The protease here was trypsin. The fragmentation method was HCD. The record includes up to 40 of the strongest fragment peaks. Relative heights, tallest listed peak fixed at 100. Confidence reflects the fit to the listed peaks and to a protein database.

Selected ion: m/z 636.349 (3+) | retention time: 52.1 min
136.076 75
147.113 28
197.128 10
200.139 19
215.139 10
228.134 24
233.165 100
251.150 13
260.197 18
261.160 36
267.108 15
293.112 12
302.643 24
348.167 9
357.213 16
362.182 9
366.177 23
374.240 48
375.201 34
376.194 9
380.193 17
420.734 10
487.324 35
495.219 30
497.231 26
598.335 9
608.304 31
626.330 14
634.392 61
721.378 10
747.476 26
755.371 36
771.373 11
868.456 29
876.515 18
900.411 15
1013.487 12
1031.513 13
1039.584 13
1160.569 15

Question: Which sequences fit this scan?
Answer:
#1 FLDLHELYEIFINIK: high

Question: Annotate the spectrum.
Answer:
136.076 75 imm(Y)
147.113 28 y1
197.128 10 unassigned
200.139 19 int IN-CO
215.139 10 unassigned
228.134 24 int IN
233.165 100 a2
251.150 13 int LH
260.197 18 y2
261.160 36 b2
267.108 15 int HE
293.112 12 int YE
302.643 24 unassigned
348.167 9 unassigned
357.213 16 y3-NH3
362.182 9 int LHE-H2O
366.177 23 int DLH
374.240 48 y3
375.201 34 int FIN
376.194 9 unassigned
380.193 17 int LHE
420.734 10 unassigned
487.324 35 y4
495.219 30 int DLHE
497.231 26 unassigned
598.335 9 a5
608.304 31 unassigned
626.330 14 b5
634.392 61 y5
721.378 10 unassigned
747.476 26 y6
755.371 36 b6
771.373 11 unassigned
868.456 29 b7
876.515 18 y7
900.411 15 unassigned
1013.487 12 unassigned
1031.513 13 b8
1039.584 13 y8
1160.569 15 b9

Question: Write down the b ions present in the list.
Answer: b2, b5, b6, b7, b8 and b9.

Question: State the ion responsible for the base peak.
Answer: That's a2 at m/z 233.165, in other words the first 2 residues (FL), charge 1+, minus CO.

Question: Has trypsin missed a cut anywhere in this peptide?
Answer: Zero missed sites.